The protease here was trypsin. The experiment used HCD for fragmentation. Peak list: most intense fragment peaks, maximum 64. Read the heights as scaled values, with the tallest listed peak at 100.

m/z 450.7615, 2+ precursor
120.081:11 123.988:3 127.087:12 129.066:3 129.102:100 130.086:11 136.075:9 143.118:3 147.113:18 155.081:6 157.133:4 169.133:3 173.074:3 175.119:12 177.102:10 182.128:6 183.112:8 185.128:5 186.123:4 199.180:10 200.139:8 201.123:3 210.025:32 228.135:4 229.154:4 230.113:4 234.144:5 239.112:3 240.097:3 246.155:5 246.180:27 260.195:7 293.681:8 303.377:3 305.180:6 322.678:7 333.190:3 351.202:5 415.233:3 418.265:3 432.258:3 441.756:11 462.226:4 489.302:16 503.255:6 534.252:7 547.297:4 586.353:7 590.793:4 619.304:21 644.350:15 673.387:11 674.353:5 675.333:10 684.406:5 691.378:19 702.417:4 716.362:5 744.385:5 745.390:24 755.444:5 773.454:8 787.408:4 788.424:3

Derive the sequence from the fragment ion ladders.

Taking the precursor at m/z 450.7615 with its charge of 2+, we get a neutral mass of 899.508 Da.

y ions: C-terminus first, starting mass water plus a proton (19.018):
y1 147.113: +128.095 = K
y2 234.144: +87.031 = S
y3 305.180: +71.036 = A
y4 418.265: +113.085 = L/I
y5 489.302: +71.037 = A
y6 586.353: +97.051 = P
y7 673.387: +87.034 = S
MH+ exceeds the last y ion by 227.13, corresponding to a gap consistent with A + R, or L/I + N, or Q + V

Result: (227.13 Da)SPALASK, incomplete where a mass is shown. L is written for L/I.

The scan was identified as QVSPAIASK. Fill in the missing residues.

227.13 = QV (calculated 227.127)
Peptide mass: 899.508 Da (calculated).

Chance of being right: 99%
Peak assignments: 147.113 y1, 234.144 y2, 305.180 y3, 418.265 y4, 489.302 y5, 586.353 y6, 293.681 y6 2+, 673.387 y7, 228.135 b2, 129.102 y1-H2O, 130.086 y1-NH3, 201.123 y4-NH3 2+, 200.139 a2, 441.756 precursor-H2O 2+